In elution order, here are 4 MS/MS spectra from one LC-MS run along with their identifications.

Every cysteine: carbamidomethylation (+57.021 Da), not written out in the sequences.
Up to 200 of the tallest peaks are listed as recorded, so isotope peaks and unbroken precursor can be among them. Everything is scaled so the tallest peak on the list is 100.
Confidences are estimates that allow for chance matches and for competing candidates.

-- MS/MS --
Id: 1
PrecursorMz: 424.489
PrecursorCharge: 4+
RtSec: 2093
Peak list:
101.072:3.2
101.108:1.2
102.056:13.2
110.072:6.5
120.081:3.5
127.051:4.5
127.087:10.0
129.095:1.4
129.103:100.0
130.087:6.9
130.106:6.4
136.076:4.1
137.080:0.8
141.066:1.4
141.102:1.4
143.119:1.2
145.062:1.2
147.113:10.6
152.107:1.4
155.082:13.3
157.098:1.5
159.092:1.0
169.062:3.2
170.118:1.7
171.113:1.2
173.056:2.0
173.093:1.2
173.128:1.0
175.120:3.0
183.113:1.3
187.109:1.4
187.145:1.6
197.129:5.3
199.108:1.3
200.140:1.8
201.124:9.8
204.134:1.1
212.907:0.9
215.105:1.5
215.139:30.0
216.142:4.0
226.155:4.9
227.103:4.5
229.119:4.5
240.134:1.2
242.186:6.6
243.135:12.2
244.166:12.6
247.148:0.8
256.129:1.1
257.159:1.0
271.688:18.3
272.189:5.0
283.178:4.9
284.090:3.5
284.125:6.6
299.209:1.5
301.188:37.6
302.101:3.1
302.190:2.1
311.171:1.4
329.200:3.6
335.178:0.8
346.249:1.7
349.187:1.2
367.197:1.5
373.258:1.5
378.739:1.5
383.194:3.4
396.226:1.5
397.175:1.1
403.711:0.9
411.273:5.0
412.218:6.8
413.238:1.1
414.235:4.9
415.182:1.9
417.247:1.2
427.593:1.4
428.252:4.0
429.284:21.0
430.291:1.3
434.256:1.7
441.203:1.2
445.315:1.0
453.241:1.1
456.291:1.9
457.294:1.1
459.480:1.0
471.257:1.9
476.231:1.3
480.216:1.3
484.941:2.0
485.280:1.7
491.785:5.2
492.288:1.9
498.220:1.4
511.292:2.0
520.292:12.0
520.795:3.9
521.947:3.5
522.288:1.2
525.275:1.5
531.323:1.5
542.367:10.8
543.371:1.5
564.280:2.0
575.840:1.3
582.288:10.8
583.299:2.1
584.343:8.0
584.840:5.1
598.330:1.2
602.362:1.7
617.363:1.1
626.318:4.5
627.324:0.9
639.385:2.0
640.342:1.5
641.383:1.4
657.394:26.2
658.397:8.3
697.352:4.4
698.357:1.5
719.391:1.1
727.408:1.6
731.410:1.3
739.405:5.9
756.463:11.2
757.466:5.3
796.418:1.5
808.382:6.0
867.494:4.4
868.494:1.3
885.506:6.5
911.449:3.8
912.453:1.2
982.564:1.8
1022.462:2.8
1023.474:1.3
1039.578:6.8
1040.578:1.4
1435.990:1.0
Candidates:
1) LEGDLKGPEVDIKGPK, almost certain, 99%
Interpreted peaks:
101.11 immonium K
102.06 immonium E
127.09 int(GP-CO)
129.10 y1-H2O
130.09 y1-NH3
130.11 y1-H2O M+1
145.06 int(GD-CO)
147.11 y1
155.08 int(GP)
173.06 int(GD)
187.11 int(VD-CO)
199.11 int(PE-CO)
201.12 int(DL-CO)
215.11 int(VD)
215.14 a2
216.14 a2 M+1
226.16 y2-H2O
227.10 int(PE)
229.12 int(DL)
242.19 int(LK)
243.14 b2
244.17 y2
271.69 y5++
272.19 y5++ M+1
283.18 y3-H2O
284.09 int(EGD-H2O)
284.13 int(GPE)
299.21 int(LKG)
301.19 y3
302.10 int(EGD)
302.19 y3 M+1
329.20 y6++
378.74 y7++
383.19 int(GPEV)
397.18 b4-H2O
411.27 y4-H2O
412.22 int(KGPE)
414.24 int(GDLK)
415.18 b4
427.59 y12+++
429.28 y4
430.29 y4 M+1
434.26 y8-H2O++
484.94 y14+++
485.28 y14+++ M+1
491.79 y9++
492.29 y9++ M+1
511.29 y10-H2O++
520.29 y10++
520.80 y10++ M+1
542.37 y5
543.37 y5 M+1
584.34 y11++
584.84 y11++ M+1
639.39 y6-H2O
657.39 y6
658.40 y6 M+1
756.46 y7
757.47 y7 M+1
867.49 y8-H2O
868.49 y8-H2O M+1
885.51 y8
982.56 y9
1039.58 y10
1040.58 y10 M+1

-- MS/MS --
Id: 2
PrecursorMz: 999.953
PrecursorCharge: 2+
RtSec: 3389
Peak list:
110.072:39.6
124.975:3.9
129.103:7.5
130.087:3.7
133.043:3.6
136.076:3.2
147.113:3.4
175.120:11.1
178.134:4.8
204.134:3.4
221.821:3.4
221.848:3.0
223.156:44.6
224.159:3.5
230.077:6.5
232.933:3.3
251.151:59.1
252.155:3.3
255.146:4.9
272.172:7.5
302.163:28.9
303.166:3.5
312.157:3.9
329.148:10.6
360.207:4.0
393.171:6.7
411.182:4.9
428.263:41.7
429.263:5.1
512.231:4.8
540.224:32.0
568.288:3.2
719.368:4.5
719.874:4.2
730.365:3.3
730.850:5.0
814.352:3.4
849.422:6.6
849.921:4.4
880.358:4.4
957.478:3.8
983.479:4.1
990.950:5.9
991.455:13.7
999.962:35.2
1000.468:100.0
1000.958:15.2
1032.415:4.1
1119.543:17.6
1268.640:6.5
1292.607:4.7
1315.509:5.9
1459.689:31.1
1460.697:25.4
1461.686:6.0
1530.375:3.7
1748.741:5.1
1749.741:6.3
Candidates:
1) HLCEPGADGAETFADGVPR, highly likely, 90%
Interpreted peaks:
110.07 immonium H
133.04 immonium C(cam)
175.12 y1
223.16 a2
224.16 a2 M+1
251.15 b2
252.16 b2 M+1
255.15 y2-NH3
272.17 y2
393.17 b3-H2O
411.18 b3
428.26 y4
429.26 y4 M+1
512.23 a4
540.22 b4
880.36 b8
990.95 p-H2O++
991.46 p-H2O++ M+1
999.96 p++
1119.54 y11
1459.69 y15
1460.70 y15 M+1
1748.74 y17
1749.74 y17 M+1

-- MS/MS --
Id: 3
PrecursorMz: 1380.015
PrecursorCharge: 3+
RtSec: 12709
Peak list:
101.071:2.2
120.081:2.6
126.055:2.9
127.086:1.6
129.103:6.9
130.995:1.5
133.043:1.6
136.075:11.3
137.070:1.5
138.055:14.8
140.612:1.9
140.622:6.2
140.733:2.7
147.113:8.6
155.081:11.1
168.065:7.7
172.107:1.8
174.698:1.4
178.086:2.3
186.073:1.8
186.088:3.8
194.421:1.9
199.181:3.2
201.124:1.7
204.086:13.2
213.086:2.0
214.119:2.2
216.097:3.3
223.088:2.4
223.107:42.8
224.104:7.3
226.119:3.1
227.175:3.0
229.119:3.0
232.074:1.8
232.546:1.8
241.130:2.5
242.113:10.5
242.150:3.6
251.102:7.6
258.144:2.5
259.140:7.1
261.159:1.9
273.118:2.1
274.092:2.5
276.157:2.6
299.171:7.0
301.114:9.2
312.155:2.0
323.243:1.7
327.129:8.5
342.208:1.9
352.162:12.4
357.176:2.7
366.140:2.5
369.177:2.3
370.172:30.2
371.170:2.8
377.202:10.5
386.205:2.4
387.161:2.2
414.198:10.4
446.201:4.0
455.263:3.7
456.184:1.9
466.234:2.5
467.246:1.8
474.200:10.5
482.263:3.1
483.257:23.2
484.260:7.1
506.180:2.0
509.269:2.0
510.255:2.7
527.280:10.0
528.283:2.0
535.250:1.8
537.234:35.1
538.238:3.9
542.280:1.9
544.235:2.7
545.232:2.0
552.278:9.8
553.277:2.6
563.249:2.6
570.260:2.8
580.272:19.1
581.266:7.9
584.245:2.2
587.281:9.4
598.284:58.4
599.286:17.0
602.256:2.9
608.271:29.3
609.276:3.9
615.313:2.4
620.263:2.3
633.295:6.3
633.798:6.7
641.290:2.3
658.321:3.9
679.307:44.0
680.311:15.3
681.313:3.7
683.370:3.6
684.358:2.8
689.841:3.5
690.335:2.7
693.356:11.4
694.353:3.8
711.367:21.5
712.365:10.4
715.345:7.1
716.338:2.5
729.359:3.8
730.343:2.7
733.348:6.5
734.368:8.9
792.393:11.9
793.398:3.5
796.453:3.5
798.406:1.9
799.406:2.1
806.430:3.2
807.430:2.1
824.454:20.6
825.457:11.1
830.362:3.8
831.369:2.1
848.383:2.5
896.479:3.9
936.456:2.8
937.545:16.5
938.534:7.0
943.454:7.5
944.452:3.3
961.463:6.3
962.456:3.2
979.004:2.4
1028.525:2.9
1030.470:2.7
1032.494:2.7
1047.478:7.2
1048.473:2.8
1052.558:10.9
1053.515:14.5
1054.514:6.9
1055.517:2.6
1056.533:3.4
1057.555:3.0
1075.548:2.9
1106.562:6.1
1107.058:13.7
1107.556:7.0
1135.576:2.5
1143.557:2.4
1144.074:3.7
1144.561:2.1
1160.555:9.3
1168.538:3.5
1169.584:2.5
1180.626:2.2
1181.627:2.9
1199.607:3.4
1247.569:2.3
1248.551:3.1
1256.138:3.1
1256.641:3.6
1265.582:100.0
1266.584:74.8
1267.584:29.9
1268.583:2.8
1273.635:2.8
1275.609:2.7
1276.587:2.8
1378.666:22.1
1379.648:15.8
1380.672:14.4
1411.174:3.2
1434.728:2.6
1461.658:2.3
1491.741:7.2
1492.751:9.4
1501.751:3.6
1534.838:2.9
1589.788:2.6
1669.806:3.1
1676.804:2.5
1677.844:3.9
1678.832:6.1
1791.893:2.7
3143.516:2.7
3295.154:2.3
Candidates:
1) SYPGSQLDILIDQGKDDQFLLDGQLLPDNFIAACTEK, highly likely, 90%
Interpreted peaks:
101.07 immonium Q
120.08 immonium F
129.10 y1-H2O
133.04 immonium C(cam)
136.08 immonium Y
147.11 y1
223.11 a2
224.10 int(PGS-H2O)
242.11 int(PGS)
251.10 b2
258.14 y2-H2O
273.12 int(GSQ)
276.16 y2
299.17 int(GQL)
301.11 int(DQG)
327.13 int(PDN)
357.18 int(QLD)
370.17 int(PGSQ)
377.20 y3
386.21 int(GSQL)
414.20 int(IDQG)
474.20 b5-H2O
483.26 int(PGSQL)
484.26 int(PGSQL) M+1
537.23 y4
538.24 y4 M+1
587.28 int(PDNFI)
598.28 int(PGSQLD)
599.29 int(PGSQLD) M+1
602.26 b6-H2O
608.27 y5
609.28 y5 M+1
620.26 b6
633.30 y11++
633.80 y11++ M+1
658.32 int(PDNFIA)
679.31 y6
680.31 y6 M+1
681.31 y6 M+2
689.84 y12++
715.35 b7-H2O
733.35 b7
792.39 y7
793.40 y7 M+1
830.36 b8-H2O
831.37 b8-H2O M+1
848.38 b8
943.45 b9-H2O
944.45 b9-H2O M+1
961.46 b9
1056.53 b10-H2O
1168.54 y10
1247.57 y11-H2O
1248.55 y11-NH3
1265.58 y11
1266.58 y11 M+1
1267.58 y11 M+2
1268.58 y11 M+3
1491.74 y13
1492.75 y13 M+1

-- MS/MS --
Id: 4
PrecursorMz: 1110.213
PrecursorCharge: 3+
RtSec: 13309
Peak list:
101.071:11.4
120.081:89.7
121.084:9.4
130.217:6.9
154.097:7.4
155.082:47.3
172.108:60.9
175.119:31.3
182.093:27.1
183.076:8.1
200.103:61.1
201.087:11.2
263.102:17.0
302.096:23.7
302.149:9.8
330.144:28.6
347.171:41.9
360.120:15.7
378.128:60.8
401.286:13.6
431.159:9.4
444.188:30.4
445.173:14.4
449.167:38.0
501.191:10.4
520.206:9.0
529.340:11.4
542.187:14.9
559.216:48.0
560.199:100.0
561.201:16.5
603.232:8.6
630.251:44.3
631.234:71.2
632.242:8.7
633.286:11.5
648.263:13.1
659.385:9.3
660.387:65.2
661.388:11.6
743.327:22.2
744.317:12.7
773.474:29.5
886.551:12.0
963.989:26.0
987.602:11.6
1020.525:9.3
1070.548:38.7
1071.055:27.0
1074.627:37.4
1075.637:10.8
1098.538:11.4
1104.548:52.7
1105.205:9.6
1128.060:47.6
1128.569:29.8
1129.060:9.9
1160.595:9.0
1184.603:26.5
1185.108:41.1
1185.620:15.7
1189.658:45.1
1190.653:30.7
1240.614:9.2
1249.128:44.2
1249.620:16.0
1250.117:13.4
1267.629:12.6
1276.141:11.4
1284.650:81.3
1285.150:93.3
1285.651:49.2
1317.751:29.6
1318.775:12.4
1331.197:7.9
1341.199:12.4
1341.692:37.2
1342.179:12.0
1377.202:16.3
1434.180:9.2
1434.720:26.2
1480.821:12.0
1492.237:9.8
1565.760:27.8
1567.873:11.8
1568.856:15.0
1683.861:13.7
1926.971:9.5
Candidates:
1) QAFDDAIAELDTLNEDSYKDSTLIMQLLR, almost certain, 99%
Interpreted peaks:
101.07 a1
120.08 immonium F
121.08 immonium F M+1
172.11 a2
175.12 y1
182.09 b2-H2O
183.08 b2-NH3
200.10 b2
201.09 int(AE)
263.10 int(FD)
302.10 int(DDA)
330.14 b3-NH3
347.17 b3
378.13 int(FDD)
401.29 y3
444.19 b4-H2O
445.17 b4-NH3
449.17 int(AFDD)
529.34 y4
559.22 b5-H2O
560.20 b5-NH3
561.20 b5-NH3 M+1
630.25 b6-H2O
631.23 b6-NH3
632.24 b6-NH3 M+1
648.26 b6
659.39 y11++
660.39 y5
661.39 y5 M+1
743.33 b7-H2O
744.32 b7-NH3
773.47 y6
886.55 y7
987.60 y8
1070.55 y18++
1071.06 y18++ M+1
1074.63 y9
1075.64 y9 M+1
1104.55 p-NH3+++
1128.06 y19++
1128.57 y19++ M+1
1184.60 y20++
1185.11 y20++ M+1
1185.62 y20++ M+2
1189.66 y10
1190.65 y10 M+1
1240.61 y21-NH3++
1249.13 y21++
1249.62 y21++ M+1
1250.12 y21++ M+2
1276.14 y22-NH3++
1284.65 y22++
1285.15 y22++ M+1
1285.65 y22++ M+2
1317.75 y11
1341.20 y23++
1341.69 y23++ M+1
1480.82 y12
1567.87 y13

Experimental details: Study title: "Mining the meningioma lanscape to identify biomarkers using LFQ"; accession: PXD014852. Sample organism: Homo sapiens. Label-free global proteomics of surgically resected meningioma tissue and non-tumor controls (dura and arachnoid mater) from individual patients, analysed by WHO grade and radiological parameters to find prognostic markers. This deposit contains a single run from a meningioma tissue sample. Recorded for this sample: material: brain tumor tissue; clinical group: meningioma. Proteins were cut into peptides with trypsin. Fragmentation: HCD; instrument: Q Exactive.